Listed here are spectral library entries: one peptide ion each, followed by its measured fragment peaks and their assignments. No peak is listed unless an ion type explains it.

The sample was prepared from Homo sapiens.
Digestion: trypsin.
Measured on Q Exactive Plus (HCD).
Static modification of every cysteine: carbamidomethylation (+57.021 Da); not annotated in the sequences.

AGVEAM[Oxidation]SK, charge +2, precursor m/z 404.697
moz = 60.045 | int = 2 | annotation = immonium S
moz = 72.081 | int = 100 | annotation = immonium V
moz = 84.081 | int = 16 | annotation = immonium K-NH3
moz = 101.071 | int = 8 | annotation = a2+
moz = 102.055 | int = 2 | annotation = immonium E
moz = 129.066 | int = 14 | annotation = b2+
moz = 129.102 | int = 30 | annotation = y1-H2O+
moz = 130.086 | int = 3 | annotation = y1-NH3+
moz = 147.113 | int = 6 | annotation = y1+
moz = 157.096 | int = 8 | annotation = internal GV
moz = 201.123 | int = 2 | annotation = internal VE-CO
moz = 228.134 | int = 7 | annotation = b3+
moz = 229.119 | int = 6 | annotation = internal VE
moz = 234.144 | int = 6 | annotation = y2+
moz = 340.667 | int = 6 | annotation = y6++
moz = 348.122 | int = 3 | annotation = internal EAM[Oxidation]
moz = 381.179 | int = 3 | annotation = y3+
moz = 452.216 | int = 20 | annotation = y4+
moz = 517.261 | int = 10 | annotation = y5-CH4SO+
moz = 563.253 | int = 6 | annotation = y5-H2O+
moz = 581.259 | int = 34 | annotation = y5+
moz = 673.352 | int = 3 | annotation = y7-CH4SO+
moz = 737.344 | int = 9 | annotation = y7+
Posterior probability: 0.99

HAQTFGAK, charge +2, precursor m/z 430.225
moz = 74.061 | int = 11 | annotation = immonium T
moz = 84.045 | int = 4 | annotation = immonium Q-NH3
moz = 84.081 | int = 49 | annotation = immonium K-NH3
moz = 101.071 | int = 12 | annotation = immonium Q
moz = 110.071 | int = 100 | annotation = immonium H
moz = 120.081 | int = 5 | annotation = immonium F
moz = 129.102 | int = 50 | annotation = y1-H2O+
moz = 130.086 | int = 28 | annotation = y1-NH3+
moz = 147.112 | int = 54 | annotation = y1+
moz = 181.108 | int = 23 | annotation = a2+
moz = 201.123 | int = 16 | annotation = y2-NH3+
moz = 209.103 | int = 46 | annotation = b2+
moz = 218.148 | int = 10 | annotation = y2+
moz = 275.171 | int = 4 | annotation = y3+
moz = 422.232 | int = 5 | annotation = y4+
moz = 438.210 | int = 4 | annotation = b4+
moz = 634.314 | int = 4 | annotation = y6-NH3+
moz = 722.372 | int = 11 | annotation = y7+
Posterior probability: 0.99

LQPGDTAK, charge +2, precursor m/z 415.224
moz = 70.066 | int = 8 | annotation = immonium P
moz = 74.061 | int = 2 | annotation = immonium T
moz = 84.045 | int = 1 | annotation = immonium Q-NH3
moz = 84.081 | int = 15 | annotation = immonium K-NH3
moz = 86.097 | int = 100 | annotation = immonium L/I
moz = 88.040 | int = 3 | annotation = immonium D
moz = 101.071 | int = 4 | annotation = immonium Q
moz = 129.102 | int = 27 | annotation = y1-H2O+
moz = 130.086 | int = 6 | annotation = y1-NH3+
moz = 147.113 | int = 13 | annotation = y1+
moz = 155.082 | int = 1 | annotation = internal PG
moz = 201.123 | int = 4 | annotation = y2-NH3+
moz = 214.155 | int = 4 | annotation = a2+
moz = 218.150 | int = 1 | annotation = y2+
moz = 225.123 | int = 14 | annotation = b2-NH3+
moz = 226.119 | int = 1 | annotation = internal QP
moz = 242.150 | int = 23 | annotation = b2+
moz = 270.108 | int = 8 | annotation = internal PGD
moz = 294.653 | int = 7 | annotation = y6++
moz = 319.197 | int = 7 | annotation = y3+
moz = 349.676 | int = 3 | annotation = y7-H2O++
moz = 371.155 | int = 3 | annotation = internal PGDT
moz = 434.225 | int = 3 | annotation = y4+
moz = 442.190 | int = 6 | annotation = internal PGDTA
moz = 491.246 | int = 3 | annotation = y5+
moz = 570.287 | int = 4 | annotation = y6-H2O+
moz = 588.299 | int = 62 | annotation = y6+
Posterior probability: 0.99

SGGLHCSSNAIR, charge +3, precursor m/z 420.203
moz = 87.056 | int = 9 | annotation = immonium N
moz = 110.071 | int = 96 | annotation = immonium H
moz = 112.087 | int = 5 | annotation = immonium R-NH3
moz = 117.066 | int = 68 | annotation = a2+
moz = 133.043 | int = 9 | annotation = immonium C(cam)
moz = 143.117 | int = 10 | annotation = internal GL-CO
moz = 145.061 | int = 55 | annotation = b2+
moz = 171.113 | int = 9 | annotation = internal GL
moz = 175.119 | int = 100 | annotation = y1+
moz = 202.082 | int = 27 | annotation = b3+
moz = 251.150 | int = 9 | annotation = internal LH
moz = 288.203 | int = 12 | annotation = y2+
moz = 308.169 | int = 6 | annotation = internal GLH
moz = 315.164 | int = 6 | annotation = b4+
moz = 359.239 | int = 22 | annotation = y3+
moz = 365.195 | int = 17 | annotation = internal GGLH
moz = 472.723 | int = 35 | annotation = y8++
moz = 473.281 | int = 31 | annotation = y4+
moz = 557.773 | int = 18 | annotation = y10++
moz = 560.312 | int = 6 | annotation = y5+
moz = 586.284 | int = 20 | annotation = y11++
moz = 586.784 | int = 21 | annotation = y11++ iso1
moz = 647.340 | int = 24 | annotation = y6+
moz = 807.377 | int = 41 | annotation = y7+
Posterior probability: 0.99

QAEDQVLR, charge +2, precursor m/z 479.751
moz = 72.081 | int = 42 | annotation = immonium V
moz = 84.045 | int = 22 | annotation = immonium E-H2O
moz = 86.097 | int = 100 | annotation = immonium L/I
moz = 101.071 | int = 24 | annotation = a1+
moz = 102.055 | int = 29 | annotation = immonium E
moz = 112.087 | int = 4 | annotation = immonium R-NH3
moz = 172.108 | int = 10 | annotation = a2+
moz = 175.119 | int = 47 | annotation = y1+
moz = 182.092 | int = 9 | annotation = b2-H2O+
moz = 183.076 | int = 20 | annotation = b2-NH3+
moz = 200.103 | int = 3 | annotation = b2+
moz = 288.203 | int = 29 | annotation = y2+
moz = 311.136 | int = 3 | annotation = b3-H2O+
moz = 387.271 | int = 14 | annotation = y3+
moz = 426.163 | int = 4 | annotation = b4-H2O+
moz = 427.146 | int = 4 | annotation = b4-NH3+
moz = 470.746 | int = 73 | annotation = precursor-H2O++
moz = 498.303 | int = 8 | annotation = y4-NH3+
moz = 515.330 | int = 21 | annotation = y4+
moz = 630.358 | int = 18 | annotation = y5+
moz = 741.384 | int = 4 | annotation = y6-H2O+
moz = 759.396 | int = 27 | annotation = y6+
moz = 830.435 | int = 24 | annotation = y7+
Posterior probability: 0.99